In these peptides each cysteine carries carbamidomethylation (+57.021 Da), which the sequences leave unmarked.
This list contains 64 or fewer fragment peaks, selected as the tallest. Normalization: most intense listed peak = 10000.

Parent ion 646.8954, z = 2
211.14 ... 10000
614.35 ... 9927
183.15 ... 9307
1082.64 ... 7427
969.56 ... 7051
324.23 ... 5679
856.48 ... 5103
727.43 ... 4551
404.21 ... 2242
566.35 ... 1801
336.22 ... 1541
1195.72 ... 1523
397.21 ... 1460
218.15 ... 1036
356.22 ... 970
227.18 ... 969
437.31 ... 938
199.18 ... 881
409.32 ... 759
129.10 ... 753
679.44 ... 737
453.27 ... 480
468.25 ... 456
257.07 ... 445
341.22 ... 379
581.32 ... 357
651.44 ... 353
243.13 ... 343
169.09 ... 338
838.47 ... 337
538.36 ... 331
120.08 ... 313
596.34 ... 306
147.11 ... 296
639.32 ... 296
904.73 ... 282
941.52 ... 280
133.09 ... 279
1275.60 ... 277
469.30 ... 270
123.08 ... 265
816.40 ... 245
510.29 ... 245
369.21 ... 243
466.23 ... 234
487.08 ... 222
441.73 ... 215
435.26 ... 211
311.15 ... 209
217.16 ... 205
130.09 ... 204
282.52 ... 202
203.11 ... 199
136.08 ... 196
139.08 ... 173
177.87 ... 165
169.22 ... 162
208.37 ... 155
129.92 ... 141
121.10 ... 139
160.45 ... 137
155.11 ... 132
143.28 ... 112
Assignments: 147.11 = y1 | 218.15 = y2 | 404.21 = y4 | 614.35 = y6 | 727.43 = y7 | 856.48 = y8 | 969.56 = y9 | 1082.64 = y10 | 1195.72 = y11 | 211.14 = b2 | 324.23 = b3 | 437.31 = b4 | 566.35 = b5 | 679.44 = b6 | 129.10 = y1-H2O | 130.09 = y1-NH3 | 596.34 = y6-H2O | 838.47 = y8-H2O | 183.15 = a2 | 409.32 = a4 | 538.36 = a5 | 651.44 = a6 | 199.18 = internal LL-CO | 227.18 = internal LL | 243.13 = internal LQ[Deamidated] | 356.22 = internal LLQ[Deamidated] | 397.21 = internal PIGE | 453.27 = internal LQ[Deamidated]LP | 468.25 = internal PIGEA | 469.30 = internal LLLQ[Deamidated]
Proposed sequence: PLLLQ[Deamidated]LPIGEAK
How sure: 0.99
Alternative assignments: none close
Mods: deamidation on Q5
Formula: C61H105N13O17
Monoisotopic mass: 1291.7751 Da
Intensity explained: 89%
Backbone bonds with an ion: 9 of 11

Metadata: The material is from Homo sapiens. The sample: run type: fraction series; strain: HEK293; material: cells; fraction: 16. Enzyme: trypsin. Precursors were fragmented using HCD.